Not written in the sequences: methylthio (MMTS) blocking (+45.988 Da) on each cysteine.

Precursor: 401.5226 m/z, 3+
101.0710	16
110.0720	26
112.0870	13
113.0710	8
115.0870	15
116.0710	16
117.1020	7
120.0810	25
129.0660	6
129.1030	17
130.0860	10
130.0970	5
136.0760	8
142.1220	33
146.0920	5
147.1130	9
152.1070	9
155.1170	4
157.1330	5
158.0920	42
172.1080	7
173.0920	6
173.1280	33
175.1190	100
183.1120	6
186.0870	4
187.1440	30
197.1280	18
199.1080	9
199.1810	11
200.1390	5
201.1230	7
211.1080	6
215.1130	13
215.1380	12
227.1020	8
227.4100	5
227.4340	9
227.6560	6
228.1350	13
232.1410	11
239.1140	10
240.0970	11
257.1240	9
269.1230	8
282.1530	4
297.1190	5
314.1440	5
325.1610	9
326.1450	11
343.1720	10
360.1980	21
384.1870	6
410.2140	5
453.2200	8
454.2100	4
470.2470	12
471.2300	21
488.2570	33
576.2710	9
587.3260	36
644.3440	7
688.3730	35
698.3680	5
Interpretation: GGPGGPMGRM(ox)GGR, probability 70%; GGPGGPM(ox)GRMGGR, probability 30%
These differ only in where the modification sits.
Source protein: RNA-binding protein EWS (EWSR1, Q01844)
Taxon: Homo sapiens
Observed mass: 1201.546 Da
Ion assignments for the leading candidate:
ion	m/z
imm R-NH3	112.0870
y1-NH3	158.0920
y1	175.1190
y2-NH3	215.1130
y2	232.1410
b4	269.1230
y6++	325.1610
b5	326.1450
b9++	384.1870

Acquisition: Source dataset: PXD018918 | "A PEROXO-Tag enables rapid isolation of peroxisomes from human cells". The analysed material came from Homo sapiens. Sample details: strain: HEK293T; material: whole-cell lysate; extract: none (whole-cell digest); pool: Control-PEROXO and HA-PEROXO cells combined, high pH fractionated. Enzyme: trypsin. Instrument used: Q Exactive HF-X.